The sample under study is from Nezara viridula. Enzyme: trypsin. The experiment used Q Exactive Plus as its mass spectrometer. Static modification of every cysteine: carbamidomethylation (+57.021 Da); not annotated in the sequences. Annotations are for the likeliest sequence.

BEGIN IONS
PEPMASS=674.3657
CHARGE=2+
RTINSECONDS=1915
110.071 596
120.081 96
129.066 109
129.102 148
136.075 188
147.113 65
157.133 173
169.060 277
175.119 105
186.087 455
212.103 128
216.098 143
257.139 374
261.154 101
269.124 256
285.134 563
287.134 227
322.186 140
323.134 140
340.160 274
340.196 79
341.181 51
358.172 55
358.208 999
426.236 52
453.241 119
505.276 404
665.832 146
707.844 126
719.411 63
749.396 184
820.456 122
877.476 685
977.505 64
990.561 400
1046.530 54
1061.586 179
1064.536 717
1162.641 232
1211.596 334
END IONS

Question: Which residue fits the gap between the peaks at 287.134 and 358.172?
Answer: The distance between the peaks is 71.038, which fits the residue mass of alanine (A), 71.037.

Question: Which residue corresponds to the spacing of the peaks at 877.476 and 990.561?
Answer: For a gap of 113.085, the match is leucine or isoleucine (L/I), with residue mass 113.084.

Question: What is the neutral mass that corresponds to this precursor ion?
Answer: In daltons, 1346.717, from (m/z − 1.00728) × 2.

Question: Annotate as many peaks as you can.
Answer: 147.113 is y1, 261.154 is y2, 358.208 is y3, 505.276 is y4, 719.411 is y6, 820.456 is y7, 877.476 is y8, 990.561 is y9, 1162.641 is y11, 186.087 is b2, 287.134 is b3, 358.172 is b4, 129.102 is y1-H2O, 340.196 is y3-H2O, 341.181 is y3-NH3, 169.060 is b2-NH3, 269.124 is b3-H2O, 340.160 is b4-H2O, 453.241 is b5-H2O, 212.103 is internal-PN, 120.081 is imm F

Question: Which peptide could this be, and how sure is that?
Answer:
1. GQTALGTTIFPNK, 0.99
Probably co-isolated: HFSVEGQLEFR (2+, m/z 674.84): 175.119 is y1, 285.134 is b2, 322.186 is y2, 749.396 is y6, 977.505 is y8, 1064.536 is y9, 1211.596 is y10